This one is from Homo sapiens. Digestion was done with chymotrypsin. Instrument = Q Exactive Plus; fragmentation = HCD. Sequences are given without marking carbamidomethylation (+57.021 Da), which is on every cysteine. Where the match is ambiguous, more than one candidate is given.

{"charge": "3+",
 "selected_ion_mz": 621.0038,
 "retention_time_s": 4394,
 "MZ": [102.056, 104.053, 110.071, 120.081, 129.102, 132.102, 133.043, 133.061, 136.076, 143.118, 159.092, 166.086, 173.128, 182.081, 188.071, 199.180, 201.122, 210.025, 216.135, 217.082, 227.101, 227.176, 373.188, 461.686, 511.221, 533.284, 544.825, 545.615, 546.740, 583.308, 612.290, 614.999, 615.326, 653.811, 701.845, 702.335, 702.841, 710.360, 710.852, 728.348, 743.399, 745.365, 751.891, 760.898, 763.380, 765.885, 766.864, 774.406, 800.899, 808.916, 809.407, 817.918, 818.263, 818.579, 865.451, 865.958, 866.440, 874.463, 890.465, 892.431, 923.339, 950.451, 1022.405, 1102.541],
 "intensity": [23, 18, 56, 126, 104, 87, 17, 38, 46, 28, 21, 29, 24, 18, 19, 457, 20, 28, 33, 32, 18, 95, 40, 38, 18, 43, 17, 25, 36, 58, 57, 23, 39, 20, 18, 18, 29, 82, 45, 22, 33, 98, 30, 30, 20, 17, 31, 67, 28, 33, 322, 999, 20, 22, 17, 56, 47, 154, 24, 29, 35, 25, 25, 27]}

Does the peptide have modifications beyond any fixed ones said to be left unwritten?
None.

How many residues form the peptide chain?
15 residues in total.

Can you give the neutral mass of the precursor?
First m/z − 1.00728, then × 3: 1859.990 Da.

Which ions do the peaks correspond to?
{"133.06": "y(1)", "533.28": "y(4)", "745.37": "y(6)", "373.19": "y(6)^2", "892.43": "y(7)", "653.81": "y(10)^2", "710.36": "y(11)^2", "774.41": "y(12)^2", "817.92": "y(13)^2", "545.62": "y(13)^3", "874.46": "y(14)^2", "583.31": "y(14)^3", "227.18": "b(2)", "728.35": "y(6)-NH3", "701.85": "y(11)-NH3^2", "765.89": "y(12)-NH3^2", "808.92": "y(13)-H2O^2", "809.41": "y(13)-NH3^2", "865.45": "y(14)-H2O^2", "865.96": "y(14)-NH3^2", "199.18": "a(2)", "615.00": "parent-H2O^3", "615.33": "parent-NH3^3", "173.13": "internal IS-CO", "201.12": "internal IS", "216.14": "internal SK", "102.06": "immonium E", "104.05": "immonium M", "120.08": "immonium F"}

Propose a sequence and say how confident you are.
LISKIREEFPDRIMN
Estimated confidence: 99%